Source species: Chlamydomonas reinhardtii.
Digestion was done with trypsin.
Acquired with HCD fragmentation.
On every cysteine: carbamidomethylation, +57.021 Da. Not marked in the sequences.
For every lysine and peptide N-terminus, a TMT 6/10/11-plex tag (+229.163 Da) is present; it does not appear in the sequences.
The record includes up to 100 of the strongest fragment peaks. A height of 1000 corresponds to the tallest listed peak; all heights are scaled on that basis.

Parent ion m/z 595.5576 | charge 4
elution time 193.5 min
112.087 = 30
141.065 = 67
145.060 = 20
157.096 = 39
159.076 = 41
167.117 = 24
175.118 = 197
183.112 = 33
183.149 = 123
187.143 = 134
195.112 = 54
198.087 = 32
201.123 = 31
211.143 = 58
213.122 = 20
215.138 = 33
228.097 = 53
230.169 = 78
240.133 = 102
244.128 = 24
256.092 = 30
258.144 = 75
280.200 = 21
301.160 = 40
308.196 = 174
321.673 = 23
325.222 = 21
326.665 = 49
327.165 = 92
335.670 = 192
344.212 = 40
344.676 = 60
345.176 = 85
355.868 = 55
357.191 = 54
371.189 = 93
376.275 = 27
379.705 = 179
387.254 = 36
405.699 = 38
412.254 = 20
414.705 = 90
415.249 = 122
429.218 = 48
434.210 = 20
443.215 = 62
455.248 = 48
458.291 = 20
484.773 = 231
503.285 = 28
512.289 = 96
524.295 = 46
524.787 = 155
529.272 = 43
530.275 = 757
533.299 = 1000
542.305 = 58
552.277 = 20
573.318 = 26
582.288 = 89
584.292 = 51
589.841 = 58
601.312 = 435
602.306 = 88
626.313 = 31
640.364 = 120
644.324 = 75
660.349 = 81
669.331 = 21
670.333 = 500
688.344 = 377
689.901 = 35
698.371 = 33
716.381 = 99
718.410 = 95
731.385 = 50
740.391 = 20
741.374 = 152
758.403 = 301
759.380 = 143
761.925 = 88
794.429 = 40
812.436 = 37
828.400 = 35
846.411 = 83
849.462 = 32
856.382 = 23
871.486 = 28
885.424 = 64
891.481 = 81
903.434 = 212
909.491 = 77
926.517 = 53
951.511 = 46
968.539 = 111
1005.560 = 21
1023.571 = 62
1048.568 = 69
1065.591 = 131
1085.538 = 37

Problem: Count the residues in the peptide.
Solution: Number of residues: 21.

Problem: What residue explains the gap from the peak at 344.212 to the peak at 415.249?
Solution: gap=71.037; residue=alanine (A); residue mass=71.037

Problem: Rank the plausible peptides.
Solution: GGADASASGVTLPPIPS[Phospho]FNRR
ID confidence: secure
Also possible: nothing close

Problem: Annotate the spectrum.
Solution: 112.087 (immonium R-NH3); 141.065 (int. AS-H2O); 145.060 (int. SG); 157.096 (int. GV); 159.076 (int. AS); 167.117 (int. PP-CO); 175.118 (y1); 183.112 (int. VT-H2O); 183.149 (int. LP-CO); 187.143 (int. TL-CO); 195.112 (int. PP); 201.123 (int. VT); 211.143 (int. LP); 215.138 (int. TL); 230.169 (whole tag); 240.133 (int. GVT-H2O); 244.128 (int. SGV); 258.144 (int. GVT); 308.196 (int. LPP); 344.212 (b2); 345.176 (int. SGVT); 379.705 (y6-H3PO4²⁺); 387.254 (a3); 415.249 (b3); 484.773 (y8-H3PO4²⁺); 530.275 (b4); 533.299 (y9-H3PO4²⁺); 573.318 (a5); 582.288 (y9²⁺); 589.841 (y10-H3PO4²⁺); 601.312 (b5); 640.364 (y11-H3PO4²⁺); 660.349 (a6); 670.333 (b6-H2O); 688.344 (b6); 689.901 (y12-H3PO4²⁺); 718.410 (y13-H3PO4²⁺); 731.385 (a7); 741.374 (b7-H2O); 758.403 (y6-H3PO4); 759.380 (b7); 761.925 (y14-H3PO4²⁺); 828.400 (b8-H2O); 846.411 (b8); 856.382 (y6); 871.486 (y7-H3PO4); 885.424 (b9-H2O); 903.434 (b9); 968.539 (y8-H3PO4); 1065.591 (y9-H3PO4); 1085.538 (b11-H2O)

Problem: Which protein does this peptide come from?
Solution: Cilia- and flagella-associated protein 157 (CHLRE_08g358528v5, A0A2K3DG57), residues 476 to 496.

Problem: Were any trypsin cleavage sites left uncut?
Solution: The enzyme failed to cut after R20, giving a count of 1.